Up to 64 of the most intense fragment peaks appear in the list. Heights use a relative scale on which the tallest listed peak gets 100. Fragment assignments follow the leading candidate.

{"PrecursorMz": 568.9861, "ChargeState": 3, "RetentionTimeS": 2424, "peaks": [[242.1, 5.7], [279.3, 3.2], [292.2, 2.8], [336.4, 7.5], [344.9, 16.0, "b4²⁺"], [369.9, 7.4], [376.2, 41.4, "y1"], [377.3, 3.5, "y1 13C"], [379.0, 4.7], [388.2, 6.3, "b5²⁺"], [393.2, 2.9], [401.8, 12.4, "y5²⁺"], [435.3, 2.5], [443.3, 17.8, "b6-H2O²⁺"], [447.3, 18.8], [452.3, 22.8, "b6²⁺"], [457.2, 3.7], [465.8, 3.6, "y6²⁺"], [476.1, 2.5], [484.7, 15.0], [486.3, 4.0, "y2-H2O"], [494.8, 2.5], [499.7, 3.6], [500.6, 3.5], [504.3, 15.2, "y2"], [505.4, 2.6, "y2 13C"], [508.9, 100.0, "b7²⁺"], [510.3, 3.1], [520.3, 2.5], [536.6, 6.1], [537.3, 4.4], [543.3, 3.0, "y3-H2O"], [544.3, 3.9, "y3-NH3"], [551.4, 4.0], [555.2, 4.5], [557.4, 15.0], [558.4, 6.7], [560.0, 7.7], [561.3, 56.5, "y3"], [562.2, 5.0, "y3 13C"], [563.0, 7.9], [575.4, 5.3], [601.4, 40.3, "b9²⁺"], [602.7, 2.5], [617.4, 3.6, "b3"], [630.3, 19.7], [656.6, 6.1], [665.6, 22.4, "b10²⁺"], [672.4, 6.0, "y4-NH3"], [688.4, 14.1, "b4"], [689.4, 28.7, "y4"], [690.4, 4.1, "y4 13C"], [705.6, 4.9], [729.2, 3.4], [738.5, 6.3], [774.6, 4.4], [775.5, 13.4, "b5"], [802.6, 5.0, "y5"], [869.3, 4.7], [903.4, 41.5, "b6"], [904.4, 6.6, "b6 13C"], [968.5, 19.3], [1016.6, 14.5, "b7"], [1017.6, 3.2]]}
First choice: (tmt)-VC(cam)QASQLQGQK(tmt)
Probability correct: 99%
Formula: C66[13C]8H127N19[15N]2O22S
Matched intensity: 69%
Bonds covered: 8 of 10
Protein: A-kinase anchor protein 1, mitochondrial (AKAP1, Q92667)
Species: Homo sapiens
Observed mass: 1703.936 Da
Residues whose order the peaks leave open: V1-Q3

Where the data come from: The sample is from Homo sapiens. The protein sample was treated with trypsin for digestion. The instrument was Orbitrap Fusion Lumos, and the fragmentation method was CID. Fragment masses are of low resolution, good to about 0.5 m/z.